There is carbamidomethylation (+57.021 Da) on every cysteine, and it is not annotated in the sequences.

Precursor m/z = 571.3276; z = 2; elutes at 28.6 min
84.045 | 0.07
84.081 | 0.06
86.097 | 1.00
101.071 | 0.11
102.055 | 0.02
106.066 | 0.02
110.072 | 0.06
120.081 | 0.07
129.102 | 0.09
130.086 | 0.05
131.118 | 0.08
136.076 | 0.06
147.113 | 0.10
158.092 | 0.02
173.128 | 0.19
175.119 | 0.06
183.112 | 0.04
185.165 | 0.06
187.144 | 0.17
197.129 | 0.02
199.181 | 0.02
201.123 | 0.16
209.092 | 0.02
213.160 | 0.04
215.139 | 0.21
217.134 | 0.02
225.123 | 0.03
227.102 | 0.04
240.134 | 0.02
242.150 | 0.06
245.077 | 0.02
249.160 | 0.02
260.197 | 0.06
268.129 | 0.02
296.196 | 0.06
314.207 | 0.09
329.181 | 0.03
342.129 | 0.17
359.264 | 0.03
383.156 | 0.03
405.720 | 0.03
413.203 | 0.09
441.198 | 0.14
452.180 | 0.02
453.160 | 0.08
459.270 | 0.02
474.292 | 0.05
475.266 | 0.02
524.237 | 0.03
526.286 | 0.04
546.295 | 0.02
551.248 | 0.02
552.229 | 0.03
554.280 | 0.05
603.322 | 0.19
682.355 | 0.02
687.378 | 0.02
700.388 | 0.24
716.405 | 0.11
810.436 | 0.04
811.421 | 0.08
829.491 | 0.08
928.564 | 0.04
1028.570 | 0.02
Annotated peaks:
86.097  L/I immonium
700.388  y(6)+
173.128  a(2)+
342.129  internal PED
201.123  b(2)+
441.198  internal PEDV
101.071  Q immonium
147.113  y(1)+
314.207  b(3)+
129.102  y(1)-H2O+
811.421  y(7)-NH3+
84.045  E-H2O immonium
242.150  internal IQ
84.081  K-NH3 immonium
260.197  y(2)+
185.165  internal VL-CO
296.196  b(3)-H2O+
130.086  y(1)-NH3+
474.292  y(4)+
554.280  internal PEDVL
213.160  internal VL
810.436  y(7)-H2O+
227.102  internal PE
183.112  b(2)-H2O+
359.264  y(3)+
405.720  y(7)-H2O++
329.181  internal SIQ
1028.570  y(9)+
209.092  internal PE-H2O
245.077  internal ED
102.055  E immonium
Assignment: ISIQPEDVLK, probability 0.99
Mass error: +1.4 ppm | Matched intensity: 65% | Backbone bonds with an ion: 8 of 9 | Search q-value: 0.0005 | Protein match: Putative cell division cycle ATPase (PF07_0047, P46468)

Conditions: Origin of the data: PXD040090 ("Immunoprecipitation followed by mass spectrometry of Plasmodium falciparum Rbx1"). The sample is from Plasmodium falciparum 3D7. Sample details: genotype: episomal PfRbx1-myc expression; treatment: Myc-Trap immunoprecipitation; extract: anti-Myc immunoprecipitate eluate. The proteins underwent trypsin digestion. Instrument used: Q Exactive HF. Fragmentation used: HCD.